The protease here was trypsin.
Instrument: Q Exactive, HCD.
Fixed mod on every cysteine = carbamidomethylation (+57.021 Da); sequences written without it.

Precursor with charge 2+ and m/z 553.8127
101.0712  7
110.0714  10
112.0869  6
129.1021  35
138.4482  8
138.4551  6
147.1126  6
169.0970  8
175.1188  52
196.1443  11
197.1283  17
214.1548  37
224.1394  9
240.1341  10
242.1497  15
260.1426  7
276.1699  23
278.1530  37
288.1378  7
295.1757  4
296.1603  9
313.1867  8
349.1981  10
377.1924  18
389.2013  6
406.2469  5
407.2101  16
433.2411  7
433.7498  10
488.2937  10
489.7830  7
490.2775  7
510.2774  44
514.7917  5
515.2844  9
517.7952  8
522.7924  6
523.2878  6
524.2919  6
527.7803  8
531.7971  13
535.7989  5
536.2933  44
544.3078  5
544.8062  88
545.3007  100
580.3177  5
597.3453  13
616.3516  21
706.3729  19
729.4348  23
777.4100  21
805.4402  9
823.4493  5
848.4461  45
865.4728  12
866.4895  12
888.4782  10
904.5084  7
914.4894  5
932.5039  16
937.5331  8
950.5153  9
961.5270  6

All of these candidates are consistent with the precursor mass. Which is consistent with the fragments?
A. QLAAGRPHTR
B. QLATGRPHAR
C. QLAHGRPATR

A fits best. Matches among the b and y ions: 10 for A, 7 for B and 8 for C.

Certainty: near certain
Annotated peaks:
- a1, 101.0712
- imm. H, 110.0714
- imm. R-17, 112.0869
- y1, 175.1188
- a2, 214.1548
- b2-18, 224.1394
- b2, 242.1497
- y2, 276.1699
- b3-18, 295.1757
- b3-17, 296.1603
- b3, 313.1867
- y8(2+), 433.2411
- y9(2+), 489.7830
- y4, 510.2774
- precursor-18(2+), 544.8062
- precursor-17(2+), 545.3007
- b6-17, 580.3177
- b6, 597.3453
- y6-17, 706.3729
- y7-17, 777.4100
- y8-17, 848.4461
- y8, 865.4728
- a9, 904.5084
- b9-18, 914.4894
- b9, 932.5039
- y9-17, 961.5270